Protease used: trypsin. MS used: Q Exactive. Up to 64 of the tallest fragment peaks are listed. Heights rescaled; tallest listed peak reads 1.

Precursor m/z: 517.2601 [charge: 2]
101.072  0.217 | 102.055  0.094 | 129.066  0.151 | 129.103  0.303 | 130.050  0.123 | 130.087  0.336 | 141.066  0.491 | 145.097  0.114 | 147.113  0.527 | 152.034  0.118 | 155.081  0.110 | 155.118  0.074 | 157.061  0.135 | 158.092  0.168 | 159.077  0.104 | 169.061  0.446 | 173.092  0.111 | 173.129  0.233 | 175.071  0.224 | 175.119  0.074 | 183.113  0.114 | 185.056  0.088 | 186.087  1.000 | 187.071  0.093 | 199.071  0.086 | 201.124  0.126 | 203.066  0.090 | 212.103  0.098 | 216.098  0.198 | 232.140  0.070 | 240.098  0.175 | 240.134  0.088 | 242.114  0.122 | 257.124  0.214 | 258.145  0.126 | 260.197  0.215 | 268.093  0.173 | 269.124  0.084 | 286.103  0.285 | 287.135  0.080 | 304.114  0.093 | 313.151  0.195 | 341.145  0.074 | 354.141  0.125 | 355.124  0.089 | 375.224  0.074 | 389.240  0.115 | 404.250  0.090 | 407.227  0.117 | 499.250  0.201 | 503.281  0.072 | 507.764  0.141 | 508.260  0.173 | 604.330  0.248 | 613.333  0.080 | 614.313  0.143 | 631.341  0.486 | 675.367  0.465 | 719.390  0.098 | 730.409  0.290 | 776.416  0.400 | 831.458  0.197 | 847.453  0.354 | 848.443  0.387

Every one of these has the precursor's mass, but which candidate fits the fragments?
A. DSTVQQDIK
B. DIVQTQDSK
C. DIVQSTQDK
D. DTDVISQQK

Choice A, DSTVQQDIK. Ion matches (b and y): 9 for A, 1 for B, 1 for C and 1 for D.

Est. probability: 99%
Peaks accounted for:
* 101.072 = imm(Q)
* 129.103 = y(1)-H2O
* 130.087 = y(1)-NH3
* 147.113 = y(1)
* 175.071 = a(2)
* 185.056 = b(2)-H2O
* 203.066 = b(2)
* 260.197 = y(2)
* 286.103 = b(3)-H2O
* 304.114 = b(3)
* 375.224 = y(3)
* 407.227 = y(7)-H2O^2+
* 503.281 = y(4)
* 508.260 = parent-H2O^2+
* 613.333 = y(5)-H2O
* 614.313 = y(5)-NH3
* 631.341 = y(5)
* 730.409 = y(6)
* 831.458 = y(7)
Probable second peptide in the scan: ANATASQLEK/2 at m/z 516.77, with b(2) 186.087, b(3) 257.124, y(3) 389.240, y(5) 604.330, y(6) 675.367, y(7) 776.416, y(8) 847.453